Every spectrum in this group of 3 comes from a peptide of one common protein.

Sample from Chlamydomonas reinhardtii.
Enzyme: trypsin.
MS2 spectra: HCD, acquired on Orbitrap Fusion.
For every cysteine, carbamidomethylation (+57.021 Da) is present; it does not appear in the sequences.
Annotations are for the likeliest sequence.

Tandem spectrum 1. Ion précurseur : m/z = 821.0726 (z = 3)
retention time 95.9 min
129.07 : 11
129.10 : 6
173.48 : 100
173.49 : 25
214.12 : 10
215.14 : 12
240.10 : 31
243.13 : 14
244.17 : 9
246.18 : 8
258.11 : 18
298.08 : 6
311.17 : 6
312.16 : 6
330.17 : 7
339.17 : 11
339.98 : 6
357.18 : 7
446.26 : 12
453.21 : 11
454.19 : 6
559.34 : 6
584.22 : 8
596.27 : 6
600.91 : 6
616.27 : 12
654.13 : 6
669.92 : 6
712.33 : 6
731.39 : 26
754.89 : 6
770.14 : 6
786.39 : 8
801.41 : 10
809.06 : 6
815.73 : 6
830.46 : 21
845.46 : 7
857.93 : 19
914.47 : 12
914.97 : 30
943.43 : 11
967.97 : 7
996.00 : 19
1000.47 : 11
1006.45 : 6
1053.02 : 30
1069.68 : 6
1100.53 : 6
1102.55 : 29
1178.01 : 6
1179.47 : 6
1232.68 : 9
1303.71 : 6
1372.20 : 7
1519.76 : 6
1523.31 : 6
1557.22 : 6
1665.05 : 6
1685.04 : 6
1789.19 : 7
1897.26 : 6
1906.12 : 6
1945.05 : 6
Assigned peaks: 246.18 = y2 +VK | 446.26 = y4 +AE | 559.34 = y5 +I | 731.39 = y7 +GD | 830.46 = y8 +V | 1232.68 = y12 | 1303.71 = y13 +A | 857.93 = y16++ +NCH | 914.47 = y17++ +I | 996.00 = y18++ +Y | 1053.02 = y19++ +N | 1102.55 = y20++ +V | 258.11 = b2 +EQ | 357.18 = b3 +V | 129.10 = y1-H2O | 240.10 = b2-H2O | 339.17 = b3-H2O | 453.21 = b4-H2O | 454.19 = b4-NH3 | 616.27 = b5-H2O | 943.43 = b17-NH3++ | 214.12 = internal-VN | 215.14 = internal-TL
Assignment: EQVNYINCHATSTLVGDIAEVK (99%)

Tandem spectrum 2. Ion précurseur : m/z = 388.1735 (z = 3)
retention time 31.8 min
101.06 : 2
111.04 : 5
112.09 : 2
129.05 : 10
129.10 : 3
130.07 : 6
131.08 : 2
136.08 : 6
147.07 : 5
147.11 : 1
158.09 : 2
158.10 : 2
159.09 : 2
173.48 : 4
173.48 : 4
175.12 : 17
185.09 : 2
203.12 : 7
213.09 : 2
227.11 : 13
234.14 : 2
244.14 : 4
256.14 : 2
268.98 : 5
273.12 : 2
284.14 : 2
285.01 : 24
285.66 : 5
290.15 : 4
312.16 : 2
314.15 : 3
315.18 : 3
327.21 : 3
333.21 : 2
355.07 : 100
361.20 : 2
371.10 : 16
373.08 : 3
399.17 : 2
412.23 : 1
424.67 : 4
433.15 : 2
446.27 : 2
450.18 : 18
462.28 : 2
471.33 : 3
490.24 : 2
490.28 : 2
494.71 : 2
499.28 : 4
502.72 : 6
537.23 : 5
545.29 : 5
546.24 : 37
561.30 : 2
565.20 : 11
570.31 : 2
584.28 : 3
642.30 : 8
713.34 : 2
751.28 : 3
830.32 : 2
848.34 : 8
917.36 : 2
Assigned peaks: 175.12 = y1 +R | 290.15 = y2 +D | 450.18 = y3 +C | 565.20 = y4 +D | 751.28 = y5 +W | 848.34 = y6 +P | 424.67 = y6++ | 502.72 = y7++ +R | 546.24 = y8++ +S | 315.18 = b3 +ASR | 158.09 = b3++ | 412.23 = b4 +P | 713.34 = b6 +WD | 273.12 = y2-NH3 | 433.15 = y3-NH3 | 830.32 = y6-H2O | 537.23 = y8-H2O++ | 131.08 = a2 | 399.17 = internal-PWD | 112.09 = imm. R-NH3 | 159.09 = imm. W
Assignment: ASRPWDCDR (99%)

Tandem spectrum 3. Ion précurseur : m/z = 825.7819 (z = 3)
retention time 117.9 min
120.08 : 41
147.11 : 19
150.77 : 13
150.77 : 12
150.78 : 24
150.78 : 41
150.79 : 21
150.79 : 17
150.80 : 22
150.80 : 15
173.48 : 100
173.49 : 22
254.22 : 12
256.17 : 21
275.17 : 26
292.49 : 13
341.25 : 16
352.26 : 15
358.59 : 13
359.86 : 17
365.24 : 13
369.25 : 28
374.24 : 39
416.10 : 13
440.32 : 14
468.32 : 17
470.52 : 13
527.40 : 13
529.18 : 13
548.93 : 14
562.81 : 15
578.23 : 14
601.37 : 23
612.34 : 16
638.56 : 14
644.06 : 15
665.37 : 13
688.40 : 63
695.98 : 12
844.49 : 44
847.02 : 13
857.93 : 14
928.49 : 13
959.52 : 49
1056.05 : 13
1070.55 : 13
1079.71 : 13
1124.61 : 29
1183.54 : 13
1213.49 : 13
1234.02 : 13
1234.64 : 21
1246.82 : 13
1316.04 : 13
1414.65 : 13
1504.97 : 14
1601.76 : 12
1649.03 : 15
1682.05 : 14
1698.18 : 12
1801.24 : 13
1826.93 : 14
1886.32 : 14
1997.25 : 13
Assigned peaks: 147.11 = y1 +K | 275.17 = y2 +Q | 374.24 = y3 +V | 601.37 = y5 +NL | 688.40 = y6 +S | 844.49 = y8 +GV | 959.52 = y9 +D | 1234.64 = y11 +FQ | 256.17 = b3 +VGV | 369.25 = b4 +L | 468.32 = b5 +V | 928.49 = b11 | 1070.55 = y10-NH3 | 1124.61 = b13-H2O | 341.25 = a4 | 440.32 = a5 | 120.08 = imm. F
Assignment: VGVLVGTGMGGLTVFQDGVSNLVQK (99%)

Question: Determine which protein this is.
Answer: 3-oxoacyl-[acyl-carrier-protein] synthase (CHLRE_11g467723v5, A0A2K3D7U3).

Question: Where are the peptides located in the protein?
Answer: VGVLVGTGMGGLTVFQDGVSNLVQK (141-165), ASRPWDCDR (259-267), EQVNYINCHATSTLVGDIAEVK (336-357).

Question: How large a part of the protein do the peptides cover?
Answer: They account for 56 of the protein's 454 residues (12%).